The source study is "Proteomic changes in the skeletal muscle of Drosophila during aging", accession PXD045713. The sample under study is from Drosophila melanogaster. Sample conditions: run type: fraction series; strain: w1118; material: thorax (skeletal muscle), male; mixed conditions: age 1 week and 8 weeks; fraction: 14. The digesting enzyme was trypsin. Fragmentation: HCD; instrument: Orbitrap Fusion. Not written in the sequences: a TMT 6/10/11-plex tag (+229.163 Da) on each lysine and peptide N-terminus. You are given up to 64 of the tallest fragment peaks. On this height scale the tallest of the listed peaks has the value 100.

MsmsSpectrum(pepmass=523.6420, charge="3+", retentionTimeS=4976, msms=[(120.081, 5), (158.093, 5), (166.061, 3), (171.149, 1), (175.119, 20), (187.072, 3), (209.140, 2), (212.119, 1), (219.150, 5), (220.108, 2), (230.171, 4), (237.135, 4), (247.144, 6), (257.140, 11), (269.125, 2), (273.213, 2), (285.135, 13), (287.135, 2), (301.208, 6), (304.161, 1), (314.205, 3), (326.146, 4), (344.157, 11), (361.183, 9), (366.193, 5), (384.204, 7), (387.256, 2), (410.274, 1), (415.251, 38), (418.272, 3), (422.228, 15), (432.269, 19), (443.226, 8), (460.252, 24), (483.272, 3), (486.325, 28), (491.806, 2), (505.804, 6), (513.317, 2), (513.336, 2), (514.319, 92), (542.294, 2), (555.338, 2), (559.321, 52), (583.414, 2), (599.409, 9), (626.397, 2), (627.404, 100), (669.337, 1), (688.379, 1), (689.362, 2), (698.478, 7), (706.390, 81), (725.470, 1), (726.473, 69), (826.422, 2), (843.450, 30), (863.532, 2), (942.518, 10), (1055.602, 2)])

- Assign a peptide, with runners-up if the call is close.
  1) ANVLVHFVVGER | 99%

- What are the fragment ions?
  {"immonium F": 120.081, "y1-NH3": 158.093, "y1": 175.119, "internal GE": 187.072, "internal VH-CO": 209.140, "internal FV-CO": 219.150, "intact tag": 230.171, "internal VH": 237.135, "internal FV": 247.144, "internal HF-CO": 257.140, "a1": 273.213, "internal HF": 285.135, "y2-NH3": 287.135, "b1": 301.208, "y2": 304.161, "y3-NH3": 344.157, "y3": 361.183, "internal VHF": 384.204, "a2": 387.256, "b2": 415.251, "y7(2+)": 422.228, "b6(2+)": 432.269, "y4-NH3": 443.226, "y4": 460.252, "internal VHFV": 483.272, "a3": 486.325, "b7(2+)": 505.804, "b3": 514.319, "y5-NH3": 542.294, "b8(2+)": 555.338, "y5": 559.321, "a4": 599.409, "b4": 627.404, "y6-H2O": 688.379, "y6-NH3": 689.362, "a5": 698.478, "y6": 706.390, "b5": 726.473, "y7-NH3": 826.422, "y7": 843.450, "b6": 863.532, "y8": 942.518, "y9": 1055.602}

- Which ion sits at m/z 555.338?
  m/z 555.338 is b8(2+): the first 8 residues (ANVLVHFV), charge 2+.